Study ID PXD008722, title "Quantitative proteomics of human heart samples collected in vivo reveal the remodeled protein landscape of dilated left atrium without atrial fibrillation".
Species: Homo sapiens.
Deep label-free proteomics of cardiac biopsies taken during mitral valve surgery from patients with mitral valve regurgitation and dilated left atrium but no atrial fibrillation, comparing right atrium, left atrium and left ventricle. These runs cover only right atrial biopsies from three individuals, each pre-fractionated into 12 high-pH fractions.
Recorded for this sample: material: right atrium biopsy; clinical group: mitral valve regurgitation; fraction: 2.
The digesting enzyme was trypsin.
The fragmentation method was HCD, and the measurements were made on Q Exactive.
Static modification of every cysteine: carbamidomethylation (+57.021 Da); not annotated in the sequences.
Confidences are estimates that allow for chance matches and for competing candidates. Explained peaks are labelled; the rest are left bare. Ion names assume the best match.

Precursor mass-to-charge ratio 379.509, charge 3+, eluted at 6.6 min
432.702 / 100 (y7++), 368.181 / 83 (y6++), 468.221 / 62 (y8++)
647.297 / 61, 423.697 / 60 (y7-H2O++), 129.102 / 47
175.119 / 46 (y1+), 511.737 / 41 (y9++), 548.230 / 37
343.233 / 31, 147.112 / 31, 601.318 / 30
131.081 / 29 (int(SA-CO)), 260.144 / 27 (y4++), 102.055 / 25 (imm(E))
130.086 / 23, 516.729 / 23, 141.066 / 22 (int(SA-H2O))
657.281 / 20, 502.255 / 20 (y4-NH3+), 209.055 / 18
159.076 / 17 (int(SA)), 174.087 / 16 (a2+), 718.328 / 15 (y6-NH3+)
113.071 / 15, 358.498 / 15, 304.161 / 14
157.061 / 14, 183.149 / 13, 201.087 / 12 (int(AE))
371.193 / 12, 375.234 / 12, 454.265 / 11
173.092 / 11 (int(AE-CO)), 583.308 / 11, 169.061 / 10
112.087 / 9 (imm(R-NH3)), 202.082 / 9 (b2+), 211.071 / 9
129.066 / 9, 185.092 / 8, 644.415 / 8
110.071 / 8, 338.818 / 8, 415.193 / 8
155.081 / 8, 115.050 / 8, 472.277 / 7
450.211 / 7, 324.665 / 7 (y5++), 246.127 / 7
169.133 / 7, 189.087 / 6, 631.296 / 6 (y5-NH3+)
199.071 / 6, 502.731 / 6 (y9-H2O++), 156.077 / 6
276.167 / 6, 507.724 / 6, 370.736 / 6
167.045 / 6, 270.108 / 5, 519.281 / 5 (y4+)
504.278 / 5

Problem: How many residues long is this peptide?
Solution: Number of residues: 10.

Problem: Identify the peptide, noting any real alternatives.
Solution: NSAESEGMRR (confident, 99%)

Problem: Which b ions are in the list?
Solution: b2.